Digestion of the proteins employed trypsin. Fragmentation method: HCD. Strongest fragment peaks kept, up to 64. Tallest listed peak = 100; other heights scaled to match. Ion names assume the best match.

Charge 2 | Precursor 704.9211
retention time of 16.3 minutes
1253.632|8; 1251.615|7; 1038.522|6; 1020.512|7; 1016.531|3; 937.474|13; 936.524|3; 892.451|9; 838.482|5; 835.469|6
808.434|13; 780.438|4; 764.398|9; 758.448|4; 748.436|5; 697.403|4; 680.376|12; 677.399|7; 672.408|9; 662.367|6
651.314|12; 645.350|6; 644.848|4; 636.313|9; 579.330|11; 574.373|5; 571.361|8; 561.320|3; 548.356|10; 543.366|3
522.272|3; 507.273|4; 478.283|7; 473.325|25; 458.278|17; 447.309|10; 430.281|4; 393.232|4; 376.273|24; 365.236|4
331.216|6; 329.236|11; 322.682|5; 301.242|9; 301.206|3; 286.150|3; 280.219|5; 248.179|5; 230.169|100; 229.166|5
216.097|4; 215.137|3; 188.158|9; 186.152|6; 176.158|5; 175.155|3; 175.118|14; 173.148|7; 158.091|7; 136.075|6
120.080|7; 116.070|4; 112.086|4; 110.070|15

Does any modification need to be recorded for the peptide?
Yes. Mods: a TMT 6/10/11-plex tag on the N-terminus and a TMT 6/10/11-plex tag on K8.

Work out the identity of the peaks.
mz,ion
230.169,whole tag
473.325,y2
376.273,y1
458.278,b2
329.236,b1
301.242,a1
672.408,b4
571.361,b3
136.075,imm. Y
835.469,b5
574.373,y3
838.482,y5
430.281,a2
543.366,a3
936.524,b6

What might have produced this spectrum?
[+229.1629]-VEITYTPK[+229.1629]
Estimated confidence: 99%
Likely also present: [+229.1629]-TFTTQETITNAETAK[+229.1629], charge 3, m/z 705.38; its peaks: y2 447.309, b2 478.283, y3 548.356, b3 579.330, y4 677.399, b4 680.376, y5 748.436, b5 808.434, b6 937.474, b7 1038.522